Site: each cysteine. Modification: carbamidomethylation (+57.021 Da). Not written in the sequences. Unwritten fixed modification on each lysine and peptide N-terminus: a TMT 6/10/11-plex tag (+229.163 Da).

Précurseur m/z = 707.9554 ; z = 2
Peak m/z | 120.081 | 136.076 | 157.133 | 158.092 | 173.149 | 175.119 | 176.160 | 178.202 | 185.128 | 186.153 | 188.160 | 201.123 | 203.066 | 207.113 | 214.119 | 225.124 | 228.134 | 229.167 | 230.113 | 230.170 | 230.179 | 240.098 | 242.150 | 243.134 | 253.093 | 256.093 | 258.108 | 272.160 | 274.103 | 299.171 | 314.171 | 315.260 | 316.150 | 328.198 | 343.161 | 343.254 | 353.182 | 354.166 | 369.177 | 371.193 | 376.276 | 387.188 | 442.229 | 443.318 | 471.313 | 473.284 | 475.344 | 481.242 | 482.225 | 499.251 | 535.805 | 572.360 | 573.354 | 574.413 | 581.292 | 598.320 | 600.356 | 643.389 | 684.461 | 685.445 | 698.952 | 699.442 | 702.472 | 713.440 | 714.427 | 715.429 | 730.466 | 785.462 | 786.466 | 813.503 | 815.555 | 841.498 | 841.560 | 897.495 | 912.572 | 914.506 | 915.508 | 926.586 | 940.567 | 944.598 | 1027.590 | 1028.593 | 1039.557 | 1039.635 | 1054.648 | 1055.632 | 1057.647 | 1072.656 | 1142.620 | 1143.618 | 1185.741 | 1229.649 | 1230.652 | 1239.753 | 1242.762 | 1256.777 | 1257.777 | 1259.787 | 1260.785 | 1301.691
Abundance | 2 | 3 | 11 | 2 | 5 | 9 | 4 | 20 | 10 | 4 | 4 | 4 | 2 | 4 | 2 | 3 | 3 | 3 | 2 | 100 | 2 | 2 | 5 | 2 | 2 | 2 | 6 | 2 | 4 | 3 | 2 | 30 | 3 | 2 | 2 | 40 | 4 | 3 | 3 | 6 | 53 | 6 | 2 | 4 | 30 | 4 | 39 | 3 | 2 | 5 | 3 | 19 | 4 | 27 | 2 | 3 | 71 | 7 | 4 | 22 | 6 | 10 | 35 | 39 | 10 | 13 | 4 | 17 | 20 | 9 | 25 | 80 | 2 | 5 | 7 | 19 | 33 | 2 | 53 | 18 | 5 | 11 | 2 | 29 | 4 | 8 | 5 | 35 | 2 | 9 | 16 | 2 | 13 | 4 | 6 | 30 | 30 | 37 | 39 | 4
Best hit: IQEIQVVK (99%)
Mass error: +0.1 ppm
Intensity explained: 63%
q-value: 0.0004
Protein's organism: Mus musculus
Order not fixed by the main ion series: none
Labelled peaks:
230.170	whole tag
841.498	b_5
600.356	b_3
940.567	b_6
376.276	y_1
343.254	b_1
475.344	y_2
713.440	b_4
702.472	y_4
1072.656	y_7
471.313	b_2
315.260	a_1
1039.635	b_7
574.413	y_3
815.555	y_5
685.445	y_4-17
572.360	a_3
944.598	y_6
699.442	precursor-17^2
813.503	a_5
1055.632	y_7-17
912.572	a_6
371.193	internal-QEI
258.108	internal-QE
698.952	precursor-18^2
242.150	internal-IQ
499.251	internal-QEIQ
353.182	internal-QEI-18
443.318	a_2
684.461	y_4-18
1054.648	y_7-18
225.124	internal-EI-18
228.134	internal-QV
230.113	internal-QE-28
243.134	internal-EI
926.586	y_6-18
240.098	internal-QE-18

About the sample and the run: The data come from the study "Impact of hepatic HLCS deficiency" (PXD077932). Sample origin: Mus musculus. Liver lysed in 8 M urea/TEAB, digested with LysC and trypsin, TMT 10-plex labelled, basic pH reverse-phase fractionation into 24 fractions, each run 2 h on Easy nLC 1200 with Orbitrap Fusion Lumos, HCD MS2. Sample conditions: run type: fraction series; material: liver; genotype: Hlcs floxed; time: 24 h fasted; tmt mix: eGFP-injected control and iCre-injected Hlcs liver knockout; fraction: 8. Enzyme: trypsin. Run on Orbitrap Fusion Lumos, fragmented with HCD.